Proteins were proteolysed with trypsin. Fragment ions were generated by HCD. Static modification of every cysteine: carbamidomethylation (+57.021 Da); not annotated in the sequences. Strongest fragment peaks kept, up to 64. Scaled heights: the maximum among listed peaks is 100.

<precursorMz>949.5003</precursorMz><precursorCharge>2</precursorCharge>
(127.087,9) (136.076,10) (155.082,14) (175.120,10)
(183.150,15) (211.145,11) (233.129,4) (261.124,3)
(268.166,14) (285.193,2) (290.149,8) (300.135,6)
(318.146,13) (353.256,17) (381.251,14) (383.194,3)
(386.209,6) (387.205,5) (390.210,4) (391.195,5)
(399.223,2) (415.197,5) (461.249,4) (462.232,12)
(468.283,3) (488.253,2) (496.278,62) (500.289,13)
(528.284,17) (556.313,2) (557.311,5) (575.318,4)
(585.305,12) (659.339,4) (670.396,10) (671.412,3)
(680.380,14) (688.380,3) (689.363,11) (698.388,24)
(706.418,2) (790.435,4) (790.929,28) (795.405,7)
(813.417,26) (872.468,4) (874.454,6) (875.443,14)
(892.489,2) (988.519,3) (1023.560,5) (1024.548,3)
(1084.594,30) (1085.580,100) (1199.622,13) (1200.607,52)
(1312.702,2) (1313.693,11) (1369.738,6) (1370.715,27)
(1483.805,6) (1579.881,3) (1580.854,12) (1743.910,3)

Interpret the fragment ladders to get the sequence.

Given a precursor m/z of 949.5003 and a charge of 2+, the neutral mass equals 1896.986 Da.

y series, read from the C-terminus, starting from water plus a proton (19.018):
y1 175.120: +156.102 = R
y2 290.149: +115.029 = a gap consistent with D
y3 391.195: +101.046 = T
y4 462.232: +71.037 = A
y5 575.318: +113.086 = L/I
y6 689.363: +114.045 = N
y7 875.443: +186.080 = W
y8 988.519: +113.076 = L/I
y9 1085.580: +97.061 = P
y10 1200.607: +115.027 = D
y11 1313.693: +113.086 = L/I
y12 1370.715: +57.022 = G
y13 1483.805: +113.090 = L/I
y14 1580.854: +97.049 = P
y15 1743.910: +163.056 = Y
Whole peptide (MH+) minus the last y ion: 154.08 = tentatively G + P, order unknown

Stepping through the b ions from the N-terminus, beginning from a proton (1.007):
b2 155.082: +154.075 = tentatively G + P, order unknown
b3 318.146: +163.064 = Y
b4 415.197: +97.051 = P
b5 528.284: +113.087 = L/I
b6 585.305: +57.021 = G
b7 698.388: +113.083 = L/I
b8 813.417: +115.029 = D
b10 1023.560: +210.143 = tentatively L/I + P, order unknown

So far the sequence reads <gap 154.075>YPLGLDPLWNLAT<gap 115.029>R, with masses in place of the unread parts. L is written for L/I.

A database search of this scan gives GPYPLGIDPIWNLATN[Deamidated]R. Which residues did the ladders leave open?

- GP: calculated 154.074, observed 154.075
- N[Deamidated]: calculated 115.027, observed 115.029
The whole peptide comes to 1896.973 Da, against 1896.986 measured.

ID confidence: 99%
Assignments: 175.12 [y1], 290.15 [y2], 391.20 [y3], 462.23 [y4], 575.32 [y5], 689.36 [y6], 875.44 [y7], 988.52 [y8], 1085.58 [y9], 1200.61 [y10], 1313.69 [y11], 1370.72 [y12], 1483.81 [y13], 1580.85 [y14], 790.93 [y14(2+)], 1743.91 [y15], 872.47 [y15(2+)], 155.08 [b2], 318.15 [b3], 415.20 [b4], 528.28 [b5], 585.31 [b6], 698.39 [b7], 813.42 [b8], 1023.56 [b10], 557.31 [y5-18], 300.14 [b3-18], 680.38 [b7-18], 795.41 [b8-18], 127.09 [a2], 387.21 [a4], 500.29 [a5], 670.40 [a7], 183.15 [int PL-28], 211.15 [int PL], 233.13 [int PY-28], 261.12 [int PY], 268.17 [int PLG], 381.25 [int PLGI], 383.19 [int GIDP], 399.22 [int LGID], 496.28 [int PLGID], 136.08 [imm. Y]